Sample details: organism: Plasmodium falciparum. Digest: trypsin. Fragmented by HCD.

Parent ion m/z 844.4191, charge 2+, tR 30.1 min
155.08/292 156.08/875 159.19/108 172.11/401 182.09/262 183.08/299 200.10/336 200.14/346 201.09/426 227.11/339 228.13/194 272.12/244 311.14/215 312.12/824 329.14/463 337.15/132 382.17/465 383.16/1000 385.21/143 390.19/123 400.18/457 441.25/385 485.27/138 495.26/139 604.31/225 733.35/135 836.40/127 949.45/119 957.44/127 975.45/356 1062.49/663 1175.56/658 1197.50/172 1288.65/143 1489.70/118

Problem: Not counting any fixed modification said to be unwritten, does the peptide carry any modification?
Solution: No, there is none to report.

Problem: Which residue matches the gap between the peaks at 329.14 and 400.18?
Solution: The gap comes to 71.04. The residue that fits is alanine (A), residue mass 71.04.

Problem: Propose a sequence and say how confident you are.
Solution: QAEAILSNQEYTLAH
Match confidence: 99%

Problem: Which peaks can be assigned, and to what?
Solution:
156.08 → y1+
172.11 → a2+
182.09 → b2-H2O+
183.08 → b2-NH3+
200.10 → b2+
201.09 → int. AE
227.11 → y2+
272.12 → int. AEA
311.14 → b3-H2O+
312.12 → b3-NH3+
329.14 → b3+
382.17 → b4-H2O+
383.16 → b4-NH3+
400.18 → b4+
441.25 → y4+
495.26 → b5-H2O+
604.31 → y5+
733.35 → y6+
957.44 → y8-H2O+
975.45 → y8+
1062.49 → y9+
1175.56 → y10+
1288.65 → y11+